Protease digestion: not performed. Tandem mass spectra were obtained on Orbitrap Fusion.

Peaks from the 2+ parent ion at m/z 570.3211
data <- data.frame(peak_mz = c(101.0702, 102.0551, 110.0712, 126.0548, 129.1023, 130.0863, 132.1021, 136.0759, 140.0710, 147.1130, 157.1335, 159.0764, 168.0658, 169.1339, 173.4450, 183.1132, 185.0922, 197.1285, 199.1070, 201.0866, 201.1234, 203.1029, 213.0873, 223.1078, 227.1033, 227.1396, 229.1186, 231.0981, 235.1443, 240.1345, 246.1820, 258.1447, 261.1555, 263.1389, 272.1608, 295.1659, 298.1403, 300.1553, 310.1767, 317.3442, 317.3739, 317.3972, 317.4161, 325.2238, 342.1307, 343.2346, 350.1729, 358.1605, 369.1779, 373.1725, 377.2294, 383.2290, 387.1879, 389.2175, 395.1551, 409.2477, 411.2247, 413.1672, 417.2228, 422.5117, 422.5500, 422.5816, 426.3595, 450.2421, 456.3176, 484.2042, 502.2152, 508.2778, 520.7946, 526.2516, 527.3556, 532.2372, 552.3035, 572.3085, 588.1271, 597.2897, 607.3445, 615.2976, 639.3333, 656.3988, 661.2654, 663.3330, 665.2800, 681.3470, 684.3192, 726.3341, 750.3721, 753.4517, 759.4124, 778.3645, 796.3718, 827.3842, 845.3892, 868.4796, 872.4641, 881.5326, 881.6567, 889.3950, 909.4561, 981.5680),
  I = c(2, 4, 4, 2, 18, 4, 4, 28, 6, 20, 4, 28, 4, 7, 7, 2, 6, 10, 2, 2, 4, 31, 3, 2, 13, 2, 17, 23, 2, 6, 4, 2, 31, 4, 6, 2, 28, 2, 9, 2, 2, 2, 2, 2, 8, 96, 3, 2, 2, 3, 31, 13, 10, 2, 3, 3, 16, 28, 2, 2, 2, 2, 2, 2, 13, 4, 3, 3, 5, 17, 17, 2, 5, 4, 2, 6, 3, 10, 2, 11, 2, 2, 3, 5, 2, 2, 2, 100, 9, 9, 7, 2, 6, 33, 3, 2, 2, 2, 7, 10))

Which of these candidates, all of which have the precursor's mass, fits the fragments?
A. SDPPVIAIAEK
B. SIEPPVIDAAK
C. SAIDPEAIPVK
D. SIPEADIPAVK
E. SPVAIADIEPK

The answer is SAIDPEAIPVK, option C.

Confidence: very strong
Peak labels:
* 147.1130 = y1
* 246.1820 = y2
* 343.2346 = y3
* 456.3176 = y4
* 527.3556 = y5
* 656.3988 = y6
* 753.4517 = y7
* 377.2294 = y7++
* 868.4796 = y8
* 981.5680 = y9
* 159.0764 = b2
* 272.1608 = b3
* 387.1879 = b4
* 684.3192 = b7
* 129.1023 = y1-H2O
* 130.0863 = y1-NH3
* 325.2238 = y3-H2O
* 369.1779 = b4-H2O
* 169.1339 = internal PV-CO
* 185.0922 = internal DP-CO
* 197.1285 = internal PV
* 199.1070 = internal PE-CO
* 201.0866 = internal EA
* 201.1234 = internal ID-CO
* 213.0873 = internal DP
* 227.1033 = internal PE
* 229.1186 = internal ID
* 298.1403 = internal PEA
* 300.1553 = internal AID
* 342.1307 = internal DPE
* 411.2247 = internal PEAI
* 413.1672 = internal DPEA
* 508.2778 = internal PEAIP
* 607.3445 = internal PEAIPV
* 102.0551 = imm(E)
Another precursor seems to contribute: TEIDEKEYI [z=2] - y1 132.1021, b2 231.0981, y2 295.1659, y4 552.3035, y5 681.3470, y6 796.3718, b7 845.3892, y7 909.4561